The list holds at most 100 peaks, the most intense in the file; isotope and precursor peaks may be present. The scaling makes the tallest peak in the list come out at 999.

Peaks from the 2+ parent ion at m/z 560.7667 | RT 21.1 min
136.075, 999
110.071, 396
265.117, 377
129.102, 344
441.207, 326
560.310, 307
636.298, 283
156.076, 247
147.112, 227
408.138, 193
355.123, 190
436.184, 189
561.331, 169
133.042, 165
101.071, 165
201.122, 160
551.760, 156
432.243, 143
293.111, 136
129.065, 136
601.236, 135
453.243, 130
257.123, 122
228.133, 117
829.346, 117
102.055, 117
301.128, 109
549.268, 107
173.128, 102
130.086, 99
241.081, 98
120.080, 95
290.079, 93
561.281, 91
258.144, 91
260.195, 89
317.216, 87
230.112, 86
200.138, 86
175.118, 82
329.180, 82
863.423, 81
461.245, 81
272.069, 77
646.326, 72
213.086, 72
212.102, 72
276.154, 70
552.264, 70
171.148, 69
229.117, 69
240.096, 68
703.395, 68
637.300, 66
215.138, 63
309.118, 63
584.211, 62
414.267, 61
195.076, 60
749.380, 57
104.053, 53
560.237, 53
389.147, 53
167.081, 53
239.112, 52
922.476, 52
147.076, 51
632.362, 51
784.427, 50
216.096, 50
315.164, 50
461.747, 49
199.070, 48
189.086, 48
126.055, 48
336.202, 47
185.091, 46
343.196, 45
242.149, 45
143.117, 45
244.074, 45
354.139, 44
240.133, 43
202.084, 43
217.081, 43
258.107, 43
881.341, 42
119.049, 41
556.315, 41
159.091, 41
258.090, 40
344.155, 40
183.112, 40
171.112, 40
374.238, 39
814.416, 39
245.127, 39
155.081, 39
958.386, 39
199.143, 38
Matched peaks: 147.112: y(1) +K | 276.154: y(2) +E | 436.184: y(3) +C(+57.02) | 549.268: y(4) +L | 636.298: y(5) +S | 749.380: y(6) +L | 863.423: y(7) +N | 258.107: b(2) +QE | 129.102: y(1)-H2O | 130.086: y(1)-NH3 | 258.144: y(2)-H2O | 240.096: b(2)-H2O | 241.081: b(2)-NH3 | 354.139: b(3)-H2O | 355.123: b(3)-NH3 | 101.071: a(1) | 230.112: a(2) | 344.155: a(3) | 551.760: parent-H2O++ | 315.164: int. NLS | 102.055: imm. E | 133.042: imm. C(cam) | 552.264: parent-H2O++ M+1 | 637.300: y(5) M+1
Best match: QENLSLC(+57.02)EK
Certainty: 99%
Alternative assignments: none close
PTMs: carbamidomethylation on C7 | Precursor mass error: -3.7 ppm | Share of listed intensity explained: 28% | Bonds covered: 7 of 8 | Precursor neutral mass: 1119.519 Da | Residues the ladder does not order: Q1-E2

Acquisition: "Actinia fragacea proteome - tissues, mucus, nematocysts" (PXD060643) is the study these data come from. The origin of the sample is Actinia fragacea. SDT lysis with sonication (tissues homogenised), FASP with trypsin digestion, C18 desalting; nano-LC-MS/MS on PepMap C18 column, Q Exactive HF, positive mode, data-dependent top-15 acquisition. Recorded for this sample: extract: SDT buffer protein extract, trypsin digest. enzyme=trypsin. Fragmentation: HCD; instrument: Q Exactive HF.